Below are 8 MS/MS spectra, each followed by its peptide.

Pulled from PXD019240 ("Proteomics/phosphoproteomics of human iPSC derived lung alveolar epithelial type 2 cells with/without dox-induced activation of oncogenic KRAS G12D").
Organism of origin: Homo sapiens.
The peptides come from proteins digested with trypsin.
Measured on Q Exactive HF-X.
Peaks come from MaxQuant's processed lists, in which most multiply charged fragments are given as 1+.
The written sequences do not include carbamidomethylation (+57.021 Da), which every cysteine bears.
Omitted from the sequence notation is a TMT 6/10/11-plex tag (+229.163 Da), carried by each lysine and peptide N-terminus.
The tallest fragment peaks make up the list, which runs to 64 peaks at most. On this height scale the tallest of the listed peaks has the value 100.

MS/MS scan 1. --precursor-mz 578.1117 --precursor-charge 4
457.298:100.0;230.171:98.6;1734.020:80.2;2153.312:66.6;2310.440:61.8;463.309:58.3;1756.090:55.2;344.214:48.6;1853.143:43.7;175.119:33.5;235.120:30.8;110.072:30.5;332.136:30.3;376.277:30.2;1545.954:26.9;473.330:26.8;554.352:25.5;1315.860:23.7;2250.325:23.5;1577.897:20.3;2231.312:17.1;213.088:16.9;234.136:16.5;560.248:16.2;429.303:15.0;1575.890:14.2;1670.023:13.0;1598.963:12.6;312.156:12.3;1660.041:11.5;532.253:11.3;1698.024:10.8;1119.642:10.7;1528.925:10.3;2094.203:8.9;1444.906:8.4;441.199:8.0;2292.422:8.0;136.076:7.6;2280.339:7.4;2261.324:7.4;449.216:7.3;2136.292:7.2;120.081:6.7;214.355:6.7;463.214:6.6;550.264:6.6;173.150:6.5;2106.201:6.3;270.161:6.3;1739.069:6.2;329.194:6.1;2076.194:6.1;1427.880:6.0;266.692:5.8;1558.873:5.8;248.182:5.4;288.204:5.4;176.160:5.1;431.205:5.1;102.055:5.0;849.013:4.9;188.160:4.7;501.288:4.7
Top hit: NLPPLTEAQKNKLR
Confidence: confident, 99%
Molecular formula: C95[13C]12H184N25[15N]3O27 | Species: Homo sapiens | Order not fixed by the main ion series: P4-L5, A8-K12
Ions assigned:
- Imm-E, 102.06
- y1, 175.12
- tag ion, 230.17
- y2, 288.20
- b1, 344.21
- a2, 429.30
- b2, 457.30
- b3, 554.35
- y7, 1315.86
- y8-NH3, 1427.88
- y8, 1444.91
- y9-NH3, 1528.93
- y9, 1545.95
- y11-NH3, 1739.07
- y11, 1756.09
- y12, 1853.14

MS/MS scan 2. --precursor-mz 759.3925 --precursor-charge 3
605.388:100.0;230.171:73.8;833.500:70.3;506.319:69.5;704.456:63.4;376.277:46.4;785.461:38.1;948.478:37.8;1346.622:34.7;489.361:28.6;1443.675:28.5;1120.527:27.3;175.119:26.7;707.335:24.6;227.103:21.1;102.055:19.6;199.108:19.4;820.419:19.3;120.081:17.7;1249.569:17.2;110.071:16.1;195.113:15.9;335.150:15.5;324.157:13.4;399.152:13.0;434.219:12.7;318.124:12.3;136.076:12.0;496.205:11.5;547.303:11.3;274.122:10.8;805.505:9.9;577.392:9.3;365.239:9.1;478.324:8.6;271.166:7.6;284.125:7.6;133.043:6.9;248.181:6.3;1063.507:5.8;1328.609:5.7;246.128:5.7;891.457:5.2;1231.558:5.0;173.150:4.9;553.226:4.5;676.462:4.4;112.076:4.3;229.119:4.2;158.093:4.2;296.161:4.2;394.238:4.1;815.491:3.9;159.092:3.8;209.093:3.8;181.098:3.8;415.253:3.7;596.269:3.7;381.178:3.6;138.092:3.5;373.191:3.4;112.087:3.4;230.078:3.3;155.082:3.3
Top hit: YLVVEPPEGDGALCLVCR
Confidence: confident, 99%
Molecular formula: C97[13C]4H163N24[15N]O30S2 | Species: Homo sapiens | Order not fixed by the main ion series: Y1-L2
Ions assigned:
- Imm-E, 102.06
- Imm-R-NH3, 112.09
- Imm-C(cam), 133.04
- Imm-Y, 136.08
- y1-NH3, 158.09
- y1, 175.12
- internal PP, 195.11
- internal EP-CO, 199.11
- internal EP-H2O, 209.09
- internal EP, 227.10
- internal VE, 229.12
- internal GDG, 230.08
- tag ion, 230.17
- internal LC-CO, 246.13
- internal LC, 274.12
- internal PEG, 284.13
- y2-NH3, 318.12
- internal EPP, 324.16
- y2, 335.15
- a1, 365.24
- internal CLV, 373.19
- internal PPEG, 381.18
- internal PEGD, 399.15
- y3, 434.22
- a2, 478.32
- internal PPEGD, 496.21
- b2, 506.32
- y4, 547.30
- internal PPEGDG, 553.23
- a3, 577.39
- b3, 605.39
- a4, 676.46
- b4, 704.46
- y5, 707.34
- a5, 805.51
- b5-H2O, 815.49
- y6, 820.42
- b5, 833.50
- y7, 891.46
- y8, 948.48
- y9, 1063.51
- y10, 1120.53
- y11-H2O, 1231.56
- y11, 1249.57
- y12-H2O, 1328.61
- y12, 1346.62
- y13, 1443.68

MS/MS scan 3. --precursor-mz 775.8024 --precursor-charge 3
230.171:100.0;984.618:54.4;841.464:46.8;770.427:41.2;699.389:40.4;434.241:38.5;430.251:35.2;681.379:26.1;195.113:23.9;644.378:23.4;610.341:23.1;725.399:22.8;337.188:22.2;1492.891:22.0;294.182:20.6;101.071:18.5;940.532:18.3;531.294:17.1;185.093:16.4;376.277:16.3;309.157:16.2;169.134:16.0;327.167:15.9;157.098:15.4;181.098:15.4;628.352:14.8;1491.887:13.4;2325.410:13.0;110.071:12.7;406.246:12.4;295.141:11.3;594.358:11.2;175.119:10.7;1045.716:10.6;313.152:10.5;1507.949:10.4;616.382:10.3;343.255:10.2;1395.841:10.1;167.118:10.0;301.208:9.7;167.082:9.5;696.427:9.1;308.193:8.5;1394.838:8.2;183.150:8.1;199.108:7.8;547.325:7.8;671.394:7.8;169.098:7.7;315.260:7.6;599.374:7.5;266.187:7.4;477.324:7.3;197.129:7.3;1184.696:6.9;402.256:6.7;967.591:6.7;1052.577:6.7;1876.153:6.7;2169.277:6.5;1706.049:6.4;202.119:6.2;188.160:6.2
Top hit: LHNMIVDLDNVVKK
Confidence: probable, 90%
Molecular formula: C96[13C]12H184N23[15N]3O27S | Species: Homo sapiens | Order not fixed by the main ion series: H2-N3, I5-D7, L8-D9, N10-K13
Ions assigned:
- Imm-H, 110.07
- tag ion, 230.17
- a1, 315.26
- b1, 343.26
- y1, 376.28
- b3, 594.36
- b4, 725.40
- y5, 1045.72
- b7, 1052.58
- precursor, 2325.41

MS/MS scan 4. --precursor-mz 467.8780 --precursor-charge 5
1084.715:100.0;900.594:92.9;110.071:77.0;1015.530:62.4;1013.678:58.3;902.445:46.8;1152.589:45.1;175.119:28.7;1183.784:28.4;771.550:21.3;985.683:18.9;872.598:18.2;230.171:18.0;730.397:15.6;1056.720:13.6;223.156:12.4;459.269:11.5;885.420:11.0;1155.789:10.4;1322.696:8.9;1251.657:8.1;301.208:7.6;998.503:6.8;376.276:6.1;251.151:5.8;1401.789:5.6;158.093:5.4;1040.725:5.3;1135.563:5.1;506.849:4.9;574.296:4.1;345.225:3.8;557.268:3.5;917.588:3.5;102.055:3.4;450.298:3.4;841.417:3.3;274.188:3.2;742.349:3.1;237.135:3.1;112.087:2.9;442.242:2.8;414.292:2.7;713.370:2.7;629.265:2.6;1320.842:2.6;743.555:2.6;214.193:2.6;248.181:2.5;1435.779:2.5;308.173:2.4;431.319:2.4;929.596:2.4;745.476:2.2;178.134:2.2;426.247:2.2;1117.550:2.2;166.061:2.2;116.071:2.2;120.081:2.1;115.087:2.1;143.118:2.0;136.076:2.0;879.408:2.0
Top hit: ALKEIAVHIGDRDNAVR
Confidence: confident, 99%
Molecular formula: C96[13C]8H177N29[15N]2O29 | Species: Homo sapiens | Order not fixed by the main ion series: G10-D11
Ions assigned:
- Imm-E, 102.06
- Imm-H, 110.07
- Imm-R-NH3, 112.09
- y1-NH3, 158.09
- y1, 175.12
- internal HI-CO, 223.16
- tag ion, 230.17
- internal VH, 237.14
- internal HI, 251.15
- y2, 274.19
- b1, 301.21
- internal AVH, 308.17
- y3, 345.23
- b2, 414.29
- y4-NH3, 442.24
- y4, 459.27
- y5-NH3, 557.27
- y5, 574.30
- y6-NH3, 713.37
- y6, 730.40
- a3, 743.56
- b3, 771.55
- a4, 872.60
- y8-NH3, 885.42
- b4, 900.59
- y8, 902.45
- a5, 985.68
- y9-NH3, 998.50
- b5, 1013.68
- y9, 1015.53
- a6, 1056.72
- b6, 1084.72
- y10-NH3, 1135.56
- y10, 1152.59
- a7, 1155.79
- b7, 1183.78
- y11, 1251.66
- b8, 1320.84
- y12, 1322.70
- y13, 1435.78

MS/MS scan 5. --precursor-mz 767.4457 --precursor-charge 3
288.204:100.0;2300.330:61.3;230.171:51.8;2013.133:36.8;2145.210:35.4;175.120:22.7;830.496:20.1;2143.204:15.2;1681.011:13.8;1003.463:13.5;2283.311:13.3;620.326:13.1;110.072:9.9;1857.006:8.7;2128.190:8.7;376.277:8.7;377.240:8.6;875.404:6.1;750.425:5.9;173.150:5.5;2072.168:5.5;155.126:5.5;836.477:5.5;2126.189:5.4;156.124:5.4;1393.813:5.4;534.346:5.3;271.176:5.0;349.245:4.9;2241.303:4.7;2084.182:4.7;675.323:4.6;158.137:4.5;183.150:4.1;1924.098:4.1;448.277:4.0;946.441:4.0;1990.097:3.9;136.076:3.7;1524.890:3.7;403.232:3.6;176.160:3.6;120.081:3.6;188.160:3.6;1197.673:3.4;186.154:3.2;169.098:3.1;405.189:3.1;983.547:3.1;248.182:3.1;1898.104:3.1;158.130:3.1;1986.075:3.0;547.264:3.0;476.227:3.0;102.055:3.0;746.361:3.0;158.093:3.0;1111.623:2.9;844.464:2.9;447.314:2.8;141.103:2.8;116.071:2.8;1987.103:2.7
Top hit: FAGDKGYLTKEDLR
Confidence: confident, 99%
Molecular formula: C96[13C]12H173N22[15N]3O29 | Species: Homo sapiens | Order not fixed by the main ion series: G3-D4, K5-Y7, L8-E11
Ions assigned:
- Imm-E, 102.06
- Imm-F, 120.08
- Imm-Y, 136.08
- y1-NH3, 158.09
- y1, 175.12
- tag ion, 230.17
- y2-NH3, 271.18
- y2, 288.20
- a1, 349.25
- b1, 377.24
- y3, 403.23
- b2, 448.28
- b4, 620.33
- b7, 1197.67
- y10, 1681.01
- b11, 1898.10
- y13, 1924.10
- b12, 2013.13
- precursor, 2300.33

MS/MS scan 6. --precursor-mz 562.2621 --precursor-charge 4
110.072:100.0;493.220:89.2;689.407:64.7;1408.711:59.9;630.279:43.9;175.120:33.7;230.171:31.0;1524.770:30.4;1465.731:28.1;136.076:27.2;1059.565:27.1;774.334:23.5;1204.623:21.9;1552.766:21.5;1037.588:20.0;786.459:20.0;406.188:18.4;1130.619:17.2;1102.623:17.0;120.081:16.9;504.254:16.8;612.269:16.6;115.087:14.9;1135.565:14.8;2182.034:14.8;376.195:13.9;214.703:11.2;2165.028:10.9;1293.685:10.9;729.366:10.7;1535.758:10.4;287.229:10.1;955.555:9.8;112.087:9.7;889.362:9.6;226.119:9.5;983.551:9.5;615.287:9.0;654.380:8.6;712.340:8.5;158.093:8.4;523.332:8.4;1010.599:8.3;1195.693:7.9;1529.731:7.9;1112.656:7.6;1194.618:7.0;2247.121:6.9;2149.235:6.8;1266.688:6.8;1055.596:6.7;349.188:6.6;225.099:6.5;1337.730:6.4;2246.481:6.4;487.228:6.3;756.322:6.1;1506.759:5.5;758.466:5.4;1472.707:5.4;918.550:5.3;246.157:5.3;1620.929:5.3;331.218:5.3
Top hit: TTM[Oxidation]RPQSFYDGSHSCAR
Confidence: confident, 99%
Molecular formula: C90[13C]4H145N28[15N]O31S2 | Species: Homo sapiens | Order not fixed by the main ion series: T2-R4, P5-F8
Ions assigned:
- Imm-H, 110.07
- Imm-R-NH3, 112.09
- Imm-F, 120.08
- Imm-Y, 136.08
- y1-NH3, 158.09
- y1, 175.12
- tag ion, 230.17
- y2, 246.16
- b1, 331.22
- y3, 406.19
- y4, 493.22
- y5-H2O, 612.27
- y5, 630.28
- y13^2+, 756.32
- y7, 774.33
- y8, 889.36
- b7-CH4SO, 983.55
- b8-CH4SO, 1130.62
- b8, 1194.62
- b9-CH4SO, 1293.69
- b10-CH4SO, 1408.71
- b11-CH4SO, 1465.73
- b10, 1472.71
- b11, 1529.73
- b12-CH4SO, 1552.77

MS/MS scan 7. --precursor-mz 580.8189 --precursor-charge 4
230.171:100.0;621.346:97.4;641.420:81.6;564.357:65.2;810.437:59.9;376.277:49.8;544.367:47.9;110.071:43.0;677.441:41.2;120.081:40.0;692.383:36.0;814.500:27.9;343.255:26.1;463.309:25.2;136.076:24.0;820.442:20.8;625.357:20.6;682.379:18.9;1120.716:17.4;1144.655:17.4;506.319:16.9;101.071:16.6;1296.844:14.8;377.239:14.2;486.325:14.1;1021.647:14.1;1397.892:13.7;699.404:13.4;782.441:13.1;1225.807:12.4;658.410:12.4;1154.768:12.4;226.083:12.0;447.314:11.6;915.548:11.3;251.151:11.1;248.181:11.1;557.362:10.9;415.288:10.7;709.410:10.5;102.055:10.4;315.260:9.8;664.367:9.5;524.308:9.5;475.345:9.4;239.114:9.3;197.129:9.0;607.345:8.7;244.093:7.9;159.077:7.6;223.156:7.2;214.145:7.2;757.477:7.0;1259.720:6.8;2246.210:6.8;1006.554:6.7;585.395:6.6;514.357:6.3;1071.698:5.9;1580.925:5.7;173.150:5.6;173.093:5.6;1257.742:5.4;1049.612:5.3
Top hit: IYDAQNELSAATHLTSK
Confidence: confident, 99%
Molecular formula: C96[13C]8H168N24[15N]2O33 | Species: Homo sapiens | Order not fixed by the main ion series: N6-E7, S9-A11
Ions assigned:
- Imm-Q, 101.07
- Imm-E, 102.06
- Imm-H, 110.07
- Imm-Y, 136.08
- internal SA, 159.08
- internal AT, 173.09
- y2-H2O^2+, 223.16
- internal NE-H2O, 226.08
- tag ion, 230.17
- internal TH, 239.11
- internal NE, 244.09
- internal HL, 251.15
- a1, 315.26
- b1, 343.26
- y1, 376.28
- y2, 463.31
- b2, 506.32
- y3, 564.36
- b3, 621.35
- y4, 677.44
- b4, 692.38
- y5, 814.50
- b5, 820.44
- y6, 915.55
- y9, 1144.66
- y10, 1257.74

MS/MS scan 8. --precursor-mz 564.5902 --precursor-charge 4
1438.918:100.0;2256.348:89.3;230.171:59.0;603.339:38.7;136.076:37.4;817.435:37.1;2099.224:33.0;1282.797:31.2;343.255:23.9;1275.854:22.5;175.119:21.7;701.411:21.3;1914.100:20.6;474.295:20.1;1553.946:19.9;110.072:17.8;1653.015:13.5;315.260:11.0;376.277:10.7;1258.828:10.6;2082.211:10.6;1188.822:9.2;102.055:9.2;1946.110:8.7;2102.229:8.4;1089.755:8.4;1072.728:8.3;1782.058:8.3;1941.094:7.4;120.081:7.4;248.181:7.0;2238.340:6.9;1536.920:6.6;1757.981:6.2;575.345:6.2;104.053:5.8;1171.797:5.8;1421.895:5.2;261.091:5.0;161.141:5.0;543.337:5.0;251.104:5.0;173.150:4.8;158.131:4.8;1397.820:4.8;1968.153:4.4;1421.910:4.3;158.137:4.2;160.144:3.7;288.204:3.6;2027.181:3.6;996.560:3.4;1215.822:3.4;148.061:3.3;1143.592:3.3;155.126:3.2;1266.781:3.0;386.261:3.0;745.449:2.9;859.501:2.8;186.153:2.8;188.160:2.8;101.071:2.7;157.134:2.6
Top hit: IMEVDYSVSKKLR
Confidence: confident, 99%
Molecular formula: C93[13C]12H178N21[15N]3O27S | Species: Homo sapiens | Order not fixed by the main ion series: S9-K11
Ions assigned:
- Imm-E, 102.06
- Imm-M, 104.05
- Imm-Y, 136.08
- y1, 175.12
- tag ion, 230.17
- internal YS, 251.10
- internal ME, 261.09
- y2, 288.20
- a1, 315.26
- b1, 343.26
- b2, 474.30
- a3, 575.35
- b3, 603.34
- b5, 817.44
- y5-NH3, 1072.73
- y5, 1089.76
- y6-NH3, 1171.80
- y6, 1188.82
- y7-NH3, 1258.83
- y7, 1275.85
- y8-NH3, 1421.90
- y8, 1438.92
- y9-NH3, 1536.92
- y9, 1553.95
- y10, 1653.02
- y11, 1782.06
- b11, 1968.15